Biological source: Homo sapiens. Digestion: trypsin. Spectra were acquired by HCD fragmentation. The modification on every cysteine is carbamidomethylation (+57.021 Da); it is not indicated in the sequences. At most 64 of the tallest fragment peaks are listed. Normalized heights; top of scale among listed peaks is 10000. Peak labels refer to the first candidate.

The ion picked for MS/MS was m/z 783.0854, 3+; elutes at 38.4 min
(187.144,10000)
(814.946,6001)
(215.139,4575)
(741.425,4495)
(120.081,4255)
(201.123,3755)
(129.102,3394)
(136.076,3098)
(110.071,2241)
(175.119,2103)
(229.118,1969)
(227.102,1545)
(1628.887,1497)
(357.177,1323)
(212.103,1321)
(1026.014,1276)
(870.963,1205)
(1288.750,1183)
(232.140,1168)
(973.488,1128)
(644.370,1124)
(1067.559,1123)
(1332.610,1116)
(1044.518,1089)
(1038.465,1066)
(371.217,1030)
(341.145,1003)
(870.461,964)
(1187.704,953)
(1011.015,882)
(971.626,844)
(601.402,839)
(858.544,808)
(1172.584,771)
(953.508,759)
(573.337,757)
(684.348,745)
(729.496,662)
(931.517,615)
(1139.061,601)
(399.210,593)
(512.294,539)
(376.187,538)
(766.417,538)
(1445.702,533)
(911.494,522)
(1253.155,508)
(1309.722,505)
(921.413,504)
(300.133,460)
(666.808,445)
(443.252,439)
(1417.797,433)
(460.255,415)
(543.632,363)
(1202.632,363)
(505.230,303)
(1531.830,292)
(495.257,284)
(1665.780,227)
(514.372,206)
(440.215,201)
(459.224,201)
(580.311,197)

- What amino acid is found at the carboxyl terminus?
  R, arginine.

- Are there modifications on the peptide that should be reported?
  No modifications to list.

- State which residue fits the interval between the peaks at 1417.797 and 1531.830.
  A gap of 114.033 fits asparagine (N), residue mass 114.043.

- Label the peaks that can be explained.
  y1 +R at 175.119 | y4 +LLI at 514.372 | y5 +S at 601.402 | y6 +K at 729.496 | y7 +E at 858.544 | y8 +L at 971.626 | y10 +TD at 1187.704 | y11 +T at 1288.750 | y12 +E at 1417.797 | y13 +N at 1531.830 | y13^2+ at 766.417 | y14 +P at 1628.887 | y14^2+ at 814.946 | b2 +TI at 215.139 | b4 +ID at 443.252 | y15-18^2+ at 870.461 | y15-17^2+ at 870.963 | a2 at 187.144 | int SL at 201.123 | int PN at 212.103 | int EP at 227.102 | int ID at 229.118 | int EPN at 341.145 | int IDF at 376.187 | int IDFE at 505.230 | Imm-F at 120.081

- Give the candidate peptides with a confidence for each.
  TIIDFEPNETTDLEKSLLIR, 99%